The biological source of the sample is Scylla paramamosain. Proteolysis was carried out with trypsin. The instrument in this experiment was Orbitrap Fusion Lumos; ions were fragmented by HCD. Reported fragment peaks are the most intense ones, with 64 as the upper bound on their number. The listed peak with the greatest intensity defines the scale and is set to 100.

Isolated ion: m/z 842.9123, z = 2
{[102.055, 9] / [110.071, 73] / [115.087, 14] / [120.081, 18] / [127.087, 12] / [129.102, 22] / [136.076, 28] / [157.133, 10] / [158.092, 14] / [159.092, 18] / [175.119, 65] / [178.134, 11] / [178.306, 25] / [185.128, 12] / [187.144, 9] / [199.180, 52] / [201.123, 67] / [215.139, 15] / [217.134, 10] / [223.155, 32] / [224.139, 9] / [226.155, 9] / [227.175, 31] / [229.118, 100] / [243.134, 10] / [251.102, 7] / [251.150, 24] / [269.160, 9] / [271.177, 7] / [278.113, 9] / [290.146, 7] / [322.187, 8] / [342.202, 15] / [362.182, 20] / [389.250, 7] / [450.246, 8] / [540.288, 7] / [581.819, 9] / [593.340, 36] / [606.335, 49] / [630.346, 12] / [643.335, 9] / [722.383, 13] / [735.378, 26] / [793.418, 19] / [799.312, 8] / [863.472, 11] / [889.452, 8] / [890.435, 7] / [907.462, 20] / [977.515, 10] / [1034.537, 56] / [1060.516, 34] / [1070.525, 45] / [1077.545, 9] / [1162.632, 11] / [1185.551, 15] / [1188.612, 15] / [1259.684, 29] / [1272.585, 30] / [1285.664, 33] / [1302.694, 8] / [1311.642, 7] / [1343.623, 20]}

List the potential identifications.
VELASDYNAEGFTIR
Confidence: 99%

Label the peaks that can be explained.
102.055,immonium E
120.081,immonium F
136.076,immonium Y
158.092,y1-NH3
175.119,y1
201.123,a2
229.118,b2
271.177,y2-NH3
342.202,b3
389.250,y3
593.340,y5
722.383,y6
793.418,y7
889.452,y8-H2O
890.435,y8-NH3
907.462,y8
1070.525,y9
1185.551,y10
1272.585,y11
1343.623,y12

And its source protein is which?
Uncharacterized protein (D2DSY8), residues 29 to 43.

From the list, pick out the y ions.
y1, y3, y5, y6, y7, y8, y9, y10, y11 and y12.

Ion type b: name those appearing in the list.
b2 and b3.

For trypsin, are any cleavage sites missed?
No missed cleavages.